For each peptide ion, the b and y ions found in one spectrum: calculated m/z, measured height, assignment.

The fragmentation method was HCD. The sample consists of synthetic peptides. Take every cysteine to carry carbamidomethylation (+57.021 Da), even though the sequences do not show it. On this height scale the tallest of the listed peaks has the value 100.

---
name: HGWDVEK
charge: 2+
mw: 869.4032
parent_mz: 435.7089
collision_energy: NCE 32
peak_mz: [147.113, 195.088, 248.601, 276.155, 375.224, 381.167, 490.251, 496.194, 595.262, 676.330, 724.305, 733.352]
I: [58, 51, 1, 22, 21, 18, 8, 100, 47, 7, 19, 36]
ion: ["y1", "b2", "b4^2", "y2", "y3", "b3", "y4", "b4", "b5", "y5", "b6", "y6"]

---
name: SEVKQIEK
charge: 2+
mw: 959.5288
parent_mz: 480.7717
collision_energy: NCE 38
peak_mz: [147.113, 217.082, 276.155, 323.200, 389.239, 517.298, 572.304, 645.393, 685.388, 744.461]
I: [100, 47, 15, 5, 9, 16, 22, 23, 5, 12]
ion: ["y1", "b2", "y2", "y5^2", "y3", "y4", "b5", "y5", "b6", "y6"]

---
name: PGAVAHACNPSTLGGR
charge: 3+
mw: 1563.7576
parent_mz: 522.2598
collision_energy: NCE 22
peak_mz: [155.081, 226.119, 252.150, 267.145, 289.162, 302.664, 325.187, 344.193, 382.679, 396.224, 401.214, 402.246, 439.701, 481.230, 488.227, 503.294, 516.748, 531.743, 533.283, 582.267, 585.278, 590.326, 604.320, 620.796, 638.809, 667.320, 670.330, 687.378, 695.830, 705.849, 734.360, 764.351, 801.421, 878.394, 961.452, 1032.489]
I: [8, 6, 2, 18, 20, 13, 5, 46, 25, 2, 2, 16, 61, 6, 9, 39, 10, 33, 12, 10, 12, 13, 3, 23, 3, 19, 14, 57, 3, 38, 100, 5, 14, 28, 8, 5]
ion: ["b2", "b3", "y5^2", "b6^2", "y3", "b7^2", "b4", "y7^2", "b8^2", "b5", "y8^2", "y4", "b9^2", "y9^2", "b10^2", "y5", "y10^2", "b11^2", "b6", "b12^2", "y11^2", "y6", "b7", "y12^2", "b13^2", "b14^2", "y13^2", "y7", "b15^2", "y14^2", "y15^2", "b8", "y8", "b9", "y9", "y10"]

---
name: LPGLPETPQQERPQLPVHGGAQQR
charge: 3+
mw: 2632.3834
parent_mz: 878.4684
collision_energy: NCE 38
peak_mz: [175.119, 211.144, 268.166, 303.178, 377.191, 381.250, 475.252, 559.295, 616.316, 644.349, 722.400, 753.375, 786.921, 850.951, 914.980, 949.496, 963.506, 1014.030, 1062.580, 1078.551, 1127.078, 1183.620, 1190.605, 1190.639, 1212.130, 1260.657, 1287.692]
I: [13, 13, 72, 2, 4, 5, 2, 3, 13, 3, 9, 11, 1, 4, 3, 19, 41, 22, 4, 12, 100, 4, 2, 2, 13, 3, 18]
ion: ["y1", "b2", "b3", "y2", "y7^2", "b4", "y9^2", "y5", "y6", "y12^2", "y13^2", "y7", "y14^2", "y15^2", "y16^2", "y9", "y17^2", "y18^2", "y10", "y19^2", "y20^2", "y21^2", "b11", "y11", "y22^2", "y23^2", "y12"]

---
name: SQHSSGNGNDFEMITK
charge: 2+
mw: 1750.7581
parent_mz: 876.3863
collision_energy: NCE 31
peak_mz: [147.113, 216.098, 248.160, 353.157, 361.245, 435.178, 440.189, 492.285, 492.692, 527.221, 566.226, 584.242, 621.328, 630.747, 696.268, 698.285, 755.307, 768.396, 768.841, 832.870, 869.350, 883.423, 984.377, 997.466, 1054.487, 1131.445, 1168.530, 1225.552, 1260.488, 1312.584, 1391.528, 1399.616, 1504.612, 1536.675]
I: [31, 13, 100, 69, 30, 2, 27, 38, 14, 9, 11, 6, 16, 16, 4, 12, 5, 23, 59, 2, 7, 7, 21, 4, 13, 9, 6, 20, 27, 30, 22, 43, 7, 10]
ion: ["y1", "b2", "y2", "b3", "y3", "b9^2", "b4", "y4", "b10^2", "b5", "b11^2", "b6", "y5", "b12^2", "b13^2", "b7", "b8", "y6", "y14^2", "y15^2", "b9", "y7", "b10", "y8", "y9", "b11", "y10", "y11", "b12", "y12", "b13", "y13", "b14", "y14"]

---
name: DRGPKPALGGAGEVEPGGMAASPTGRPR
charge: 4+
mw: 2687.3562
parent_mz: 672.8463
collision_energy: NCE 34
peak_mz: [175.119, 243.151, 272.135, 272.172, 277.656, 317.179, 326.182, 329.157, 342.201, 361.701, 385.717, 418.243, 418.884, 421.236, 426.210, 428.273, 446.754, 456.754, 475.264, 485.294, 510.783, 522.274, 539.294, 550.785, 554.305, 579.296, 586.342, 603.815, 627.822, 651.357, 653.349, 656.330, 669.330, 692.344, 712.360, 717.870, 722.394, 741.878, 766.397, 770.427, 806.399, 806.405, 806.417, 823.418, 834.910, 841.464, 870.428, 888.939, 892.500, 898.939, 912.501, 927.450, 949.521, 983.992, 1003.492, 1019.510, 1068.037, 1077.580, 1100.563, 1157.584, 1206.623, 1254.637, 1305.691, 1383.680, 1434.734]
I: [3, 1, 5, 7, 1, 1, 5, 3, 4, 11, 3, 14, 14, 4, 2, 1, 4, 8, 4, 1, 7, 3, 4, 6, 23, 14, 1, 19, 100, 1, 7, 1, 1, 19, 1, 7, 6, 17, 1, 3, 6, 6, 6, 2, 23, 2, 7, 1, 1, 11, 1, 29, 1, 6, 1, 3, 1, 1, 1, 1, 3, 2, 1, 1, 2]
ion: ["y1", "y4^2", "b2", "y2", "b5^2", "b10^3", "b6^2", "b3", "y6^2", "b7^2", "y7^2", "b8^2", "y13^3", "y8^2", "b4", "y3", "b9^2", "y9^2", "b10^2", "y4", "b11^2", "y10^2", "b12^2", "y11^2", "b5", "y12^2", "y5", "b13^2", "y13^2", "b6", "b14^2", "y21^3", "b22^3", "y14^2", "y23^3", "b15^2", "b7", "y15^2", "b16^2", "y7", "y16^2", "b26^3", "y26^3", "b18^2", "y17^2", "y8", "y18^2", "b19^2", "b9", "y19^2", "y9", "y20^2", "b10", "y21^2", "b22^2", "y22^2", "y23^2", "b12", "y11", "y12", "b13", "y13", "b14", "y14", "b15"]

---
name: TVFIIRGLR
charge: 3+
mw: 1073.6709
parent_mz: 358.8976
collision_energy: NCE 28
peak_mz: [175.119, 201.123, 251.166, 288.203, 307.708, 345.224, 364.250, 437.785, 487.319, 614.410]
I: [6, 6, 1, 1, 2, 2, 7, 100, 11, 1]
ion: ["y1", "b2", "y4^2", "y2", "y5^2", "y3", "y6^2", "y7^2", "y8^2", "y5"]

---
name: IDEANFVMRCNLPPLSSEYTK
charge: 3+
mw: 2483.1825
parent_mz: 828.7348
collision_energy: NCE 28
peak_mz: [147.113, 229.118, 248.160, 358.161, 429.198, 511.264, 675.800, 714.330, 732.342, 848.413, 897.948, 924.467, 971.482, 1021.520, 1028.503, 1064.022, 1128.543, 1186.057, 1463.677]
I: [7, 21, 6, 10, 7, 100, 9, 11, 18, 14, 12, 33, 20, 100, 22, 12, 9, 14, 21]
ion: ["y1", "b2", "y2", "b3", "b4", "y9^2", "b11^2", "y6", "b12^2", "y14^2", "y15^2", "y8", "y16^2", "y9", "y17^2", "y18^2", "y19^2", "y20^2", "b12"]

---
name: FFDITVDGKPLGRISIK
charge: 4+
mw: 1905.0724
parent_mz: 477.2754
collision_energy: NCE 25
peak_mz: [147.113, 260.197, 295.144, 356.901, 395.243, 410.171, 428.266, 442.290, 461.949, 499.643, 523.255, 534.848, 537.986, 587.009, 592.362, 624.303, 641.896, 692.420, 748.962, 806.475, 883.572]
I: [4, 1, 16, 6, 2, 8, 3, 16, 21, 14, 1, 11, 100, 45, 30, 2, 25, 73, 11, 6, 6]
ion: ["y1", "y2", "b2", "y10^3", "y11^3", "b3", "y12^3", "y8^2", "y13^3", "y14^3", "b4", "y10^2", "y15^3", "y16^3", "y11^2", "b5", "y12^2", "y13^2", "y14^2", "y15^2", "y8"]

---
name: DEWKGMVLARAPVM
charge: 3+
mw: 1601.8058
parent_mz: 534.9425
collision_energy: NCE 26
peak_mz: [150.058, 245.077, 249.127, 346.180, 374.160, 379.223, 417.217, 423.694, 428.757, 431.156, 480.236, 573.318, 586.836, 593.805, 616.273, 629.324, 644.355, 677.850, 679.875, 727.385, 747.313, 757.439, 846.381, 856.507, 959.466, 1044.569]
I: [68, 8, 3, 3, 2, 9, 1, 3, 1, 4, 1, 9, 1, 5, 1, 46, 37, 11, 15, 100, 20, 25, 21, 3, 2, 1]
ion: ["y1", "b2", "y2", "y3", "b6^2", "y7^2", "y4", "b7^2", "y8^2", "b3", "b8^2", "y5", "y11^2", "b10^2", "b5", "b11^2", "y6", "b12^2", "y12^2", "b13^2", "b6", "y7", "b7", "y8", "b8", "y10"]

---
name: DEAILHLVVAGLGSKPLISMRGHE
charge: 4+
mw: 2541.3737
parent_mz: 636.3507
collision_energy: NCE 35
peak_mz: [148.060, 245.077, 285.119, 316.114, 340.174, 342.141, 358.661, 396.716, 429.198, 437.899, 446.250, 475.594, 494.601, 495.785, 498.242, 518.280, 520.271, 531.303, 542.282, 551.303, 584.319, 584.326, 627.835, 629.282, 656.346, 667.707, 679.341, 705.402, 712.888, 716.314, 741.398, 743.096, 766.775, 776.917, 792.425, 826.451, 829.398, 875.985, 891.493, 932.527, 942.483, 990.562, 1001.057, 1039.535, 1057.599, 1061.599, 1118.620, 1311.684]
I: [33, 81, 7, 55, 4, 2, 4, 7, 15, 8, 5, 11, 20, 3, 2, 25, 45, 4, 4, 6, 15, 15, 11, 8, 59, 40, 25, 20, 18, 41, 78, 8, 29, 78, 44, 42, 20, 27, 48, 27, 9, 20, 7, 100, 3, 4, 12, 4]
ion: ["y1", "b2", "y2", "b3", "b6^2", "y3", "y6^2", "b7^2", "b4", "y12^3", "b8^2", "y13^3", "y14^3", "b9^2", "y4", "y15^3", "y9^2", "b10^2", "b5", "y16^3", "y10^2", "y17^3", "y11^2", "y5", "y12^2", "y19^3", "b6", "y20^3", "y13^2", "y6", "y14^2", "y21^3", "y22^3", "y15^2", "b7", "y16^2", "y7", "y17^2", "b8", "y18^2", "y8", "b9", "y19^2", "y9", "y20^2", "b10", "b11", "y12"]

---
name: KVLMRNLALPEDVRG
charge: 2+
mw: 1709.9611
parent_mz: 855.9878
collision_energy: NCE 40
peak_mz: [228.171, 232.140, 331.209, 341.255, 446.236, 628.396, 672.331, 742.406, 785.415, 926.560, 969.536, 1039.645, 1083.579, 1380.767]
I: [3, 9, 100, 4, 5, 3, 7, 3, 5, 7, 4, 5, 4, 10]
ion: ["b2", "y2", "y3", "b3", "y4", "b5", "y6", "y13^2", "y7", "b8", "y9", "b9", "y10", "b12"]